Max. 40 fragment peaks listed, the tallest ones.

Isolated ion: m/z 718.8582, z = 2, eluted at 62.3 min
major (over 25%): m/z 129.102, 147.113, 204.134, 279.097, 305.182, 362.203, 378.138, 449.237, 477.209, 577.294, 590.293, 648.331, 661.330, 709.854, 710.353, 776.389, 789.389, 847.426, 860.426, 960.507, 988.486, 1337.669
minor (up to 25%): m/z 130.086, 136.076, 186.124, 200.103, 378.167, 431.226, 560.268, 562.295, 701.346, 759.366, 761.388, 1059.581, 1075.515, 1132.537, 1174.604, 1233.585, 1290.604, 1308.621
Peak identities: 147.11: y1, 204.13: y2, 305.18: y3, 362.20: y4, 449.24: y5, 577.29: y6, 648.33: y7, 776.39: y8, 847.43: y9, 960.51: y10, 1059.58: y11, 1174.60: y12, 1337.67: y13, 661.33: b6, 789.39: b7, 860.43: b8, 988.49: b9, 1075.52: b10, 1132.54: b11, 1233.59: b12, 1290.60: b13, 129.10: y1-H2O, 130.09: y1-NH3, 186.12: y2-H2O, 431.23: y5-H2O, 560.27: y6-NH3, 759.37: y8-NH3, 761.39: a7, 709.85: parent-H2O 2+, 710.35: parent-NH3 2+, 200.10: internal-AQ, 279.10: internal-YD, 378.17: internal-YDV, 136.08: immonium Y
Assignment: [Acetyl]-GYDVIAQAQSGTGK - strong, 90%
Error: +5.2 ppm | Share of listed intensity explained: 87% | Bonds covered: 13 of 13 | Measured neutral mass: 1435.702 Da

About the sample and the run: This sample is of Homo sapiens origin. Experimental condition: run type: fraction series; strain: HEK293; material: cells; dose: 250 µg peptide; fraction: 05. enzyme=trypsin. Fragmentation type: HCD.